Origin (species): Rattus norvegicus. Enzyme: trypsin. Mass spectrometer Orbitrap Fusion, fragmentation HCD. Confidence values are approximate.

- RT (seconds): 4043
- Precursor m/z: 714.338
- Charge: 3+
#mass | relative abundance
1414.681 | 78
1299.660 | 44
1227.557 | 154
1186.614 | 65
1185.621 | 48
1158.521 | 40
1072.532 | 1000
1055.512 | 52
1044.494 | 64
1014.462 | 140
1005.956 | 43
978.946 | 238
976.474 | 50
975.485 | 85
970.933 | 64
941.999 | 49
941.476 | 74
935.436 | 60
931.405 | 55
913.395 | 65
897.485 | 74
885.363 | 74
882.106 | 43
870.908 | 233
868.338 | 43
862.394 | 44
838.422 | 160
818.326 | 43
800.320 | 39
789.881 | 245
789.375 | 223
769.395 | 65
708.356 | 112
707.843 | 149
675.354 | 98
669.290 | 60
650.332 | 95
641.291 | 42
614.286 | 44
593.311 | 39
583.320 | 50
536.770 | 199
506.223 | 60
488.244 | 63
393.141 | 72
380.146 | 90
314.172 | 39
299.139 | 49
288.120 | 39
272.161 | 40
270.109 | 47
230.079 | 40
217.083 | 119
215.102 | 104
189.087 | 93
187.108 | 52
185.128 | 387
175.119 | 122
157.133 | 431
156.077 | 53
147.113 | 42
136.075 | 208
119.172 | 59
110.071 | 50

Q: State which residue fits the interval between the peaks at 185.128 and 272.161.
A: The spacing comes out at 87.033. That corresponds to serine (S), residue mass 87.032.

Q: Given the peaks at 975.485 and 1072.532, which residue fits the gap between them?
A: Here the gap is 97.047, a match for proline (P) with its residue mass of 97.053.

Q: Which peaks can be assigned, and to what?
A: 175.12 y1 | 675.35 y5 | 838.42 y6 | 975.49 y7 | 488.24 y7 2+ | 1072.53 y8 | 536.77 y8 2+ | 1185.62 y9 | 593.31 y9 2+ | 1299.66 y10 | 650.33 y10 2+ | 1414.68 y11 | 707.84 y11 2+ | 789.38 y12 2+ | 870.91 y13 2+ | 935.44 y14 2+ | 978.95 y15 2+ | 1014.46 y16 2+ | 185.13 b2 | 272.16 b3 | 1055.51 y8-NH3 | 862.39 y13-NH3 2+ | 1005.96 y16-NH3 2+ | 157.13 a2 | 189.09 int SE-CO | 217.08 int SE | 230.08 int DN | 270.11 int ASE-H2O | 288.12 int ASE | 380.15 int SEY | 393.14 int YDN | 506.22 int YDNL | 110.07 immonium H | 136.08 immonium Y | 789.88 y12 2+ iso1

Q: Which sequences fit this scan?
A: IASEYYDNLPHYNSWIR
Probability correct: 0.99
Alternatives: none close